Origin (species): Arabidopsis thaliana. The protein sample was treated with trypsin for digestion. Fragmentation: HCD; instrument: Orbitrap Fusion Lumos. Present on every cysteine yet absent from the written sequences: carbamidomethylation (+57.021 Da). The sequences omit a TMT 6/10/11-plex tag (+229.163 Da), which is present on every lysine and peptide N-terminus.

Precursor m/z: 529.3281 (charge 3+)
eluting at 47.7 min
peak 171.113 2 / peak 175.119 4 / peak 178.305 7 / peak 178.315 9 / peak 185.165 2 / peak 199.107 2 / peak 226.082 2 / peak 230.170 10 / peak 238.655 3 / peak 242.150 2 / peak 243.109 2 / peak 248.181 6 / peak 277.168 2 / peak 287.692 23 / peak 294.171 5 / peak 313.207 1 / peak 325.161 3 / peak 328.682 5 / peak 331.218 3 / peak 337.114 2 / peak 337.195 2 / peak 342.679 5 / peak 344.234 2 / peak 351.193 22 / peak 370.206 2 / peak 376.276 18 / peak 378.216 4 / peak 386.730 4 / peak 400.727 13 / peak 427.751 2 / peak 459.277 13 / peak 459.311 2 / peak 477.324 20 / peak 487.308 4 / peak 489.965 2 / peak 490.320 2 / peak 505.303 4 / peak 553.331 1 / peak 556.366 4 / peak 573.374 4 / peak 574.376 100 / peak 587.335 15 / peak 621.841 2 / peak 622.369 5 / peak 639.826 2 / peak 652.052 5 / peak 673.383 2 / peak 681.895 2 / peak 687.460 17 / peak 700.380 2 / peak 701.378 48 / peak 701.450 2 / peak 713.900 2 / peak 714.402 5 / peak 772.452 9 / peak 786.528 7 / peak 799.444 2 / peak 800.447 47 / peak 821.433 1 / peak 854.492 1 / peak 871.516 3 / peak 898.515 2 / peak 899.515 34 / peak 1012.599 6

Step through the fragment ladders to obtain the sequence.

The uncharged mass of the precursor at m/z 529.3281 (3+) is 1584.962 Da.

y series, C-terminal residue first, counted from water plus a proton (19.018):
y1 376.276: +357.258 = K(+229.16)
y2 477.324: +101.048 = T
y3 574.376: +97.052 = P
y4 687.460: +113.084 = L/I
y5 786.528: +99.068 = V
From the last y ion up to MH+: 799.44 = residues not identified by this step

The b series goes from the N-terminus, and its starting value is a proton (1.007):
b1 331.218: +330.211 = T with the terminal +229.16
b2 459.277: +128.059 = Q
b3 587.335: +128.058 = Q
b4 701.378: +114.043 = N
b5 800.447: +99.069 = V
b6 899.515: +99.068 = V
b7 1012.599: +113.084 = L/I
From the final b ion to the whole peptide (MH+ minus water): 555.36 = residues not identified by this step

The sequence assigned to this spectrum is TQQNVVIPTK, and its computed mass is 1584.960 Da. The masses do not tell L from I, so that choice is not read from the ladders.

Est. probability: 99%
Peak labels:
171.113: int(PT-CO)
199.107: int(PT)
230.170: cleaved tag
243.109: int(QN)
287.692: y3++
331.218: b1+
344.234: y4++
376.276: y1+
459.277: b2+
459.311: y2-H2O+
477.324: y2+
556.366: y3-H2O+
574.376: y3+
587.335: b3+
673.383: a4+
687.460: y4+
701.378: b4+
772.452: a5+
786.528: y5+
800.447: b5+
871.516: a6+
899.515: b6+
1012.599: b7+